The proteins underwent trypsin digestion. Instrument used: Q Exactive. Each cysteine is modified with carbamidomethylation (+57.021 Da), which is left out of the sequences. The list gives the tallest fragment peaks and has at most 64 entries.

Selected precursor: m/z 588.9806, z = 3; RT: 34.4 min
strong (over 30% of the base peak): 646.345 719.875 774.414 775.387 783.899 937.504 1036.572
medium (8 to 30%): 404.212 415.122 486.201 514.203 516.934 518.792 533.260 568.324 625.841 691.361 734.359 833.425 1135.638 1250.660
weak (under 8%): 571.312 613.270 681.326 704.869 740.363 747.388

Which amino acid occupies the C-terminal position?
Lysine (K)

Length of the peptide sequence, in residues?
Residue count: 16.

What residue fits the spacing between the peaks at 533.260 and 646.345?
Difference 113.085, in line with leucine or isoleucine (L/I) (residue mass 113.084).

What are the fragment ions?
m/z 404.212: y4
m/z 533.260: y5
m/z 646.345: y6
m/z 937.504: y8
m/z 1036.572: y9
m/z 518.792: y9^2
m/z 1135.638: y10
m/z 568.324: y10^2
m/z 1250.660: y11
m/z 625.841: y11^2
m/z 691.361: y12^2
m/z 719.875: y13^2
m/z 783.899: y14^2
m/z 833.425: y15^2
m/z 775.387: y14-NH3^2
m/z 613.270: b6-NH3

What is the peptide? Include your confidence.
VVQGMDVVYKIEAEGK, confident, 99%

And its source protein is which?
Peptidyl-prolyl cis-trans isomerase CYP19-4 (CYP19-4, Q8LDP4), residues 167 to 182; the same sequence is also encoded elsewhere (other genes: 1).